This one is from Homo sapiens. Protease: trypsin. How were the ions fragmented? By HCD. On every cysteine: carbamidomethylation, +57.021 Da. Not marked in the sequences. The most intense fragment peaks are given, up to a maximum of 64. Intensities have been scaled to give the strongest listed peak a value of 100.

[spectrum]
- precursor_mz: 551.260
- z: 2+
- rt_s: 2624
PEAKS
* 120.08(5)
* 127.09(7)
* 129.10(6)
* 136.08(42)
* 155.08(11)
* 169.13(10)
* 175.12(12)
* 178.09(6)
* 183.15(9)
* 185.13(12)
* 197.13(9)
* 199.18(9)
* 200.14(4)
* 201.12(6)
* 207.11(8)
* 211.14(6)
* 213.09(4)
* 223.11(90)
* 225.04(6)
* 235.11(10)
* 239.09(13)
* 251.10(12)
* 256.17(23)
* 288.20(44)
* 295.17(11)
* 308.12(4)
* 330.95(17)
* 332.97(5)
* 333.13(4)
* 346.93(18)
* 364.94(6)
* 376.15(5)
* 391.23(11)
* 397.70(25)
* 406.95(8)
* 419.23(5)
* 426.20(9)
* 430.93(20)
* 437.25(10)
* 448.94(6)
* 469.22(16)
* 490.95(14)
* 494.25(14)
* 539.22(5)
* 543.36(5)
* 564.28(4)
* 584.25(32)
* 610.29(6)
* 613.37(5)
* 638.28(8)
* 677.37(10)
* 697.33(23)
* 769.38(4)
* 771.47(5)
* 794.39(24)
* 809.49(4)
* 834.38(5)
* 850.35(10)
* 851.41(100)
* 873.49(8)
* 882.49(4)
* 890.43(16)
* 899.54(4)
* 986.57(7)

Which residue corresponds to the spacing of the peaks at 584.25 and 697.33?
Peak-to-peak difference 113.08; matches leucine or isoleucine (L/I), residue mass 113.08.

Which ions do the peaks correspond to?
y1+ = 175.12, y3+ = 469.22, y4+ = 584.25, y5+ = 697.33, y6+ = 794.39, y6++ = 397.70, y7+ = 851.41, y7++ = 426.20, b2+ = 251.10, b3+ = 308.12, y7-NH3+ = 834.38, a2+ = 223.11, GP-CO internal = 127.09, GP internal = 155.08, PL-CO internal = 183.15, PL internal = 211.14, Imm-Y = 136.08

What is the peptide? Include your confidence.
* SYGPLDMYR | 90%

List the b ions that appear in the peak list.
b2 and b3.